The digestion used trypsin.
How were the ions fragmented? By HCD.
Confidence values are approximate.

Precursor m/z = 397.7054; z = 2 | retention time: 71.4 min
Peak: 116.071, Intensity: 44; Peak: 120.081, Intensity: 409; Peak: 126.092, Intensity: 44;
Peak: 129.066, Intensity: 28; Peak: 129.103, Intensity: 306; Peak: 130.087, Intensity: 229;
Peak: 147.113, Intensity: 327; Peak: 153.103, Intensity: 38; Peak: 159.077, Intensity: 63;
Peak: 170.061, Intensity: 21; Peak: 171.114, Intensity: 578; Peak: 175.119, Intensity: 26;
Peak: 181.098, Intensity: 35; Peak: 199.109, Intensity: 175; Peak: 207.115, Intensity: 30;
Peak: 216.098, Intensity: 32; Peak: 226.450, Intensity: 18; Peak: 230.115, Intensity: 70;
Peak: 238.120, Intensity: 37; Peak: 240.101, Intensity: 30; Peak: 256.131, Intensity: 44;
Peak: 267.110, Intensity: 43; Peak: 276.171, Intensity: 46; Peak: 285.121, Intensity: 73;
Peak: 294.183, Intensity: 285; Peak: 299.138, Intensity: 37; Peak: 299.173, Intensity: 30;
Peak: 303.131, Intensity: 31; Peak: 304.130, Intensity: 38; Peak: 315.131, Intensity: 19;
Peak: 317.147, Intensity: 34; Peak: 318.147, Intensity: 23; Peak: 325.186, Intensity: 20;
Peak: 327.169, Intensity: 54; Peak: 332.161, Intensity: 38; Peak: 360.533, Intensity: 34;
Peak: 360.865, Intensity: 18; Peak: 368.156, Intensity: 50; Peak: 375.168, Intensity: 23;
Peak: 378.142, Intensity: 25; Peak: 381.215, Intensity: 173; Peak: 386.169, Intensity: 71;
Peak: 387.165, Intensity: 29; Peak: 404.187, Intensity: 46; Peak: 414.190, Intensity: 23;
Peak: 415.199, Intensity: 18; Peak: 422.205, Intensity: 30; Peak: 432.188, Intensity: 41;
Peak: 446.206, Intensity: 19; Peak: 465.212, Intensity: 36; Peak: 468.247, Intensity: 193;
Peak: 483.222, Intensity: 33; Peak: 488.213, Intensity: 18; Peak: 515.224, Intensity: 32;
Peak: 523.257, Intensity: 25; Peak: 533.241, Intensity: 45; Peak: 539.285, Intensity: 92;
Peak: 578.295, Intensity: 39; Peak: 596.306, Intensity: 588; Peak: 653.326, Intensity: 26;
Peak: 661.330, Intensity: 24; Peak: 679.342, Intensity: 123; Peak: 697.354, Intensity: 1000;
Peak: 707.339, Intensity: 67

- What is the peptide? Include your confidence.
  PTGASSFK
Conf.: very strong, 99%
Other possibilities: nothing close

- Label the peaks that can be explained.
  120.081 is imm F, 129.066 is internal GA, 129.103 is y1-H2O, 130.087 is y1-NH3, 147.113 is y1, 159.077 is internal TG, 171.114 is a2, 181.098 is b2-H2O, 199.109 is b2, 216.098 is internal GAS, 230.115 is internal TGA, 238.120 is b3-H2O, 256.131 is b3, 276.171 is y2-H2O, 294.183 is y2, 299.173 is a4, 303.131 is internal GASS, 317.147 is internal TGAS, 327.169 is b4, 381.215 is y3, 468.247 is y4, 483.222 is b6-H2O, 539.285 is y5, 578.295 is y6-H2O, 596.306 is y6, 679.342 is y7-H2O, 697.354 is y7

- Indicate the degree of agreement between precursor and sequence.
  Calculated m/z: 397.7058; error: -1.0 ppm.

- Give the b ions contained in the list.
  b2, b3 and b4.

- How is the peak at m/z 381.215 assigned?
  m/z 381.215 is labelled y3, which refers to the last 3 residues (SFK), charge 1+.

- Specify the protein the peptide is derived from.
  phosphopyruvate hydratase (LOC123149998, A0A3B6R8C7), residues 186 to 193.